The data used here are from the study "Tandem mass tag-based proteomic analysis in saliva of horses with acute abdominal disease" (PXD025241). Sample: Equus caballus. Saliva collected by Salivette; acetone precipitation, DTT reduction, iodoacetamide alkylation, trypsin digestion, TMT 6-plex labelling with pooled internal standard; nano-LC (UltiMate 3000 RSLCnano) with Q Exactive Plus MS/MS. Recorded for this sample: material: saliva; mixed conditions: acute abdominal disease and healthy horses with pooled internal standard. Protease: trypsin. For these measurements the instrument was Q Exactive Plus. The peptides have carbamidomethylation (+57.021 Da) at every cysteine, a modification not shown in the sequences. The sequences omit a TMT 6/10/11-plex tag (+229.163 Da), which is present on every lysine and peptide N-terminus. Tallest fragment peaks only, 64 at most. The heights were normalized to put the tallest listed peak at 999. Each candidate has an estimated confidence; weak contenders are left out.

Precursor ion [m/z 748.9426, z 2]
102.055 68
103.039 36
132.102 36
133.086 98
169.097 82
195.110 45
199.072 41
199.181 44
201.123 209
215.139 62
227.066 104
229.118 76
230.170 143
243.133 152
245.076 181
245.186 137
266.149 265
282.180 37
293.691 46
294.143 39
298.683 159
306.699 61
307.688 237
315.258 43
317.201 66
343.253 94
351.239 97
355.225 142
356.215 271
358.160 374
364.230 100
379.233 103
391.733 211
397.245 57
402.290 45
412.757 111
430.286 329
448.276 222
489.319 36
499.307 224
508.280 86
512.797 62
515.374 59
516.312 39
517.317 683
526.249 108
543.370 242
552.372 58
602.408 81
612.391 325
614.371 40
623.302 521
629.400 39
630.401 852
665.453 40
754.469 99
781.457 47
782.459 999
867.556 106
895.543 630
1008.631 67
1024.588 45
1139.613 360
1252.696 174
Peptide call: LSLSPPAIEDLL - secure
Modifications: only the fixed ones
Calculated mass: 1495.8701 Da
Error: +0.4 ppm
Intensity explained: 44%
Bonds covered: 8 of 11
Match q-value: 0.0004
Neutral mass: 1495.871 Da
Termini: one end was not made by the enzyme
Residues whose order the peaks leave open: P5-A7, E9-D10
Assignments:
102.055  immonium E
132.102  y1
230.170  cleaved tag
245.186  y2
266.149  internal PPA
282.180  internal PAI
315.258  a1
343.253  b1
358.160  internal IED
379.233  internal PPAI
402.290  a2
430.286  b2
515.374  a3
526.249  internal PAIED
543.370  b3
602.408  a4
612.391  b4-H2O
623.302  internal PPAIED
630.401  b4
895.543  b7
1008.631  b8
1252.696  b10